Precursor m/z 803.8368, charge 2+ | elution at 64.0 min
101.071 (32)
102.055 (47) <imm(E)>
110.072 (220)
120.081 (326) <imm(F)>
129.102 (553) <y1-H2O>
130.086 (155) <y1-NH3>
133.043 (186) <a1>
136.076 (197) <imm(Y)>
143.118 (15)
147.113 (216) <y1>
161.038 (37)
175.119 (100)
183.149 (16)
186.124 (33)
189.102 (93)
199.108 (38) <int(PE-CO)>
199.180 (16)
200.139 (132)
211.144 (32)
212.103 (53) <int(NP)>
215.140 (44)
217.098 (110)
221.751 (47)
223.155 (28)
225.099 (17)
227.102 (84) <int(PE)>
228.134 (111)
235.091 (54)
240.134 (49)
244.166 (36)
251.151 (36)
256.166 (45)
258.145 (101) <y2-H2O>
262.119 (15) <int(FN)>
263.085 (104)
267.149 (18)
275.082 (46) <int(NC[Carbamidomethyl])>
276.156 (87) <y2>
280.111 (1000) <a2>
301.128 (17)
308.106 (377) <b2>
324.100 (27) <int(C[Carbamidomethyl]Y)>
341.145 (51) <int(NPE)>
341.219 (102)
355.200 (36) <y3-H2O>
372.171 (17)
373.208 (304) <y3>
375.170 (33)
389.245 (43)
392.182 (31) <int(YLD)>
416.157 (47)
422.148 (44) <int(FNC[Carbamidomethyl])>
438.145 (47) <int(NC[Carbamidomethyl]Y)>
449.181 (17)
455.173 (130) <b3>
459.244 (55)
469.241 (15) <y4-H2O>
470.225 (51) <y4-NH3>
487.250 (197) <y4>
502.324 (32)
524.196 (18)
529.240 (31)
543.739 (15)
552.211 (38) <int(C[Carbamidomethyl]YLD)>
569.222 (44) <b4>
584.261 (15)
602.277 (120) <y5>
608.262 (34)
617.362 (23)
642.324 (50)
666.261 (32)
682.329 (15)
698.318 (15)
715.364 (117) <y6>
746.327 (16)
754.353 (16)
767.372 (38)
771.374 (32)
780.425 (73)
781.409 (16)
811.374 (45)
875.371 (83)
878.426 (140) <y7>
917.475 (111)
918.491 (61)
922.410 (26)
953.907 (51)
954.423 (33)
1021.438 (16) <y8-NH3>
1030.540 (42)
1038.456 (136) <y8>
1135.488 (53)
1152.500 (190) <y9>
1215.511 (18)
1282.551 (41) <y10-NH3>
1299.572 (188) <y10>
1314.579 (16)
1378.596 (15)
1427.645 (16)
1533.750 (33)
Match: C[Carbamidomethyl]FFNC[Carbamidomethyl]YLDNPEK [0.99]
Elemental formula: C71H99N17O22S2 | Theoretical neutral mass: 1605.6592 Da | Precursor error: -0.1 ppm | Stretches of unproven order: C1-F2

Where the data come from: Species: Homo sapiens. Sample conditions: material: liver tissue; method: LC-MS/MS, Q Exactive HF. Fragment ions were generated by HCD.